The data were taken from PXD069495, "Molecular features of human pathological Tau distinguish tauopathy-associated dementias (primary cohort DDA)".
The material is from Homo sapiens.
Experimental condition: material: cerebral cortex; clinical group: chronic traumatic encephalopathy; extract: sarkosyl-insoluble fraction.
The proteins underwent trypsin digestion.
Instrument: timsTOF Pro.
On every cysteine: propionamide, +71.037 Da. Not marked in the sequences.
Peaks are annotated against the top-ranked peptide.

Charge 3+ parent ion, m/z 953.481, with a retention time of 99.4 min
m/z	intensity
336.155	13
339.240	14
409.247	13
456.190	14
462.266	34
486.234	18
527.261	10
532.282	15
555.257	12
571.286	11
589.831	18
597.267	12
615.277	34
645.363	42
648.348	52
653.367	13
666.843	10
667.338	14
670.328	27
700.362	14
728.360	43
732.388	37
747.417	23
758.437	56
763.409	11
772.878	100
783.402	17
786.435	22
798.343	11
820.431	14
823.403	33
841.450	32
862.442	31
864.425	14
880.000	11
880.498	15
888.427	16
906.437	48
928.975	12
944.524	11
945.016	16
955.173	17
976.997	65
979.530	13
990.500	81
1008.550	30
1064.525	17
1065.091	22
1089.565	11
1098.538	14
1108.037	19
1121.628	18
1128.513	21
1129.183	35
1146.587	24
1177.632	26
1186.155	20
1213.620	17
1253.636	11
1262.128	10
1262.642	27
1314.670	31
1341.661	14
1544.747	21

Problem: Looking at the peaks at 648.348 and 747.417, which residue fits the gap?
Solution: Observed 99.069, residue mass 99.068, matched to valine (V).

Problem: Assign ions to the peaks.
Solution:
  336.155 b3
  409.247 internal PPLT
  456.190 internal SCPP
  462.266 y4
  532.282 b5
  555.257 internal PDWGV
  571.286 internal PVISC
  645.363 b6
  648.348 y5
  666.843 y11^2
  732.388 b7
  747.417 y6
  772.878 y13^2
  823.403 y14^2
  862.442 y7
  888.427 b8-H2O
  906.437 b8
  976.997 y17^2
  990.500 y8
  1089.565 y9
  1098.538 y19-H2O^2
  1146.587 y10
  1213.620 b11
  1253.636 y22-NH3^2
  1262.128 y22^2
  1314.670 b12
  1544.747 y13

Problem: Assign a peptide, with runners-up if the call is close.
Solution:
1. TAYPVISCPPLTPDWGVQDVWSSLR, near certain

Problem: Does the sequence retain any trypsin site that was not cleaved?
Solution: Missed cleavages: none.

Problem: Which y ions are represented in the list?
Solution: y4, y5, y6, y7, y8, y9, y10, y11, y13, y14, y17 and y22.

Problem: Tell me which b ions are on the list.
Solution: b3, b5, b6, b7, b8, b11 and b12.

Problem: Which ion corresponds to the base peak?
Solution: That peak, m/z 772.878, is y13^2: the last 13 residues (PDWGVQDVWSSLR), charge 2+.